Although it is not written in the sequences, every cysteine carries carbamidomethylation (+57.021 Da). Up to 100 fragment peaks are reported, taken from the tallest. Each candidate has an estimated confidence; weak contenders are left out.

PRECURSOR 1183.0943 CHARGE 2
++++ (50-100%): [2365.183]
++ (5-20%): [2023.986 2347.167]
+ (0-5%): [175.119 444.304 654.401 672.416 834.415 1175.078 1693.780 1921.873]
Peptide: LLDNLESNAEYKGMDLDRLR, 90%
Elemental formula: C100H165N29O35S; Explained intensity: 93%; Bond coverage: 5 of 19; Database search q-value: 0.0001; Precursor neutral mass: 2364.174 Da
Fragment annotation:
| m/z | ion |
|---|---|
| 175.119 | y1+ |
| 444.304 | y3+ |
| 654.401 | y5-H2O+ |
| 672.416 | y5+ |
| 834.415 | y14++ |
| 1693.780 | b15+ |
| 1921.873 | b17+ |
| 2023.986 | y17+ |
| 2365.183 | precursor+ |

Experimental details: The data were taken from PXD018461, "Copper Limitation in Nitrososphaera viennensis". The sample derives from Nitrososphaera viennensis EN76. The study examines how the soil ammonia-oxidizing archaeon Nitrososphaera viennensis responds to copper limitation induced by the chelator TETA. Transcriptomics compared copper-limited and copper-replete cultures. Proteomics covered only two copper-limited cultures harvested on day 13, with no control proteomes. The sample: strain: EN76; material: cells; treatment: copper limitation (TETA chelator); time: 13 days; extract: TRIzol protein extract. Enzyme: trypsin. Spectra from Q Exactive Plus. The peak lists were processed by MaxQuant, which moves fragments of known charge to their 1+ m/z.